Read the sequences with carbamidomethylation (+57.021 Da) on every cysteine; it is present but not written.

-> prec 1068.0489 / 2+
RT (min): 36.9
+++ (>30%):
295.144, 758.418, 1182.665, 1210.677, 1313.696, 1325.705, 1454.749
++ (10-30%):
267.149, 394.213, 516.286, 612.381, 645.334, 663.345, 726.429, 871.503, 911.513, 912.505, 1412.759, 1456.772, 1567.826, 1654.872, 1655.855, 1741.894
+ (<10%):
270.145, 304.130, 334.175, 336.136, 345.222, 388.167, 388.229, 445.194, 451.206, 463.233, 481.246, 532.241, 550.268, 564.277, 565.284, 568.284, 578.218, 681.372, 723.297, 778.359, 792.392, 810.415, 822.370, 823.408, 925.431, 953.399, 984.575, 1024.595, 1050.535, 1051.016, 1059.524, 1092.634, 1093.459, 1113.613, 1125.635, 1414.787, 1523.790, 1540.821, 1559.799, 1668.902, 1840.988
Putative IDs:
1. FFVSSIEDPELILEQNVR, 99%
PTMs: none; Calculated monoisotopic mass: 2134.0946 Da; Explained intensity: 64%; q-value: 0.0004; Observed mass: 2134.083 Da; Peptide ends: one end was not made by the enzyme; Order not shown by the fragments: N16-R18
Peak identities:
267.149	a2
295.144	b2
334.175	int. FVS
388.229	y3
394.213	b3
445.194	int. SIED
463.233	b4-H2O
481.246	b4
516.286	y4
550.268	b5-H2O
568.284	b5
645.334	y5
663.345	y11^2
681.372	b6
758.418	y6
792.392	b7-H2O
810.415	b7
871.503	y7
925.431	b8
984.575	y8
1059.524	parent-NH3^2
1113.613	y9
1210.677	y10
1325.705	y11
1454.749	y12
1567.826	y13
1654.872	y14
1741.894	y15
1840.988	y16

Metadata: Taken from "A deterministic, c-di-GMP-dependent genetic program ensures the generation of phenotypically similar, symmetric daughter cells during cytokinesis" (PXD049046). Source organism: Myxococcus xanthus. Experimental condition: material: cells; treatment: biotin 100 µM and cephalexin 35 µg/ml; time: 4 h; medium: 1% CTT liquid medium; extract: streptavidin enrichment of biotinylated proteins, on-bead tryptic digest. Protein digestion was performed with trypsin. MS2 spectra: HCD, acquired on Orbitrap Exploris 480.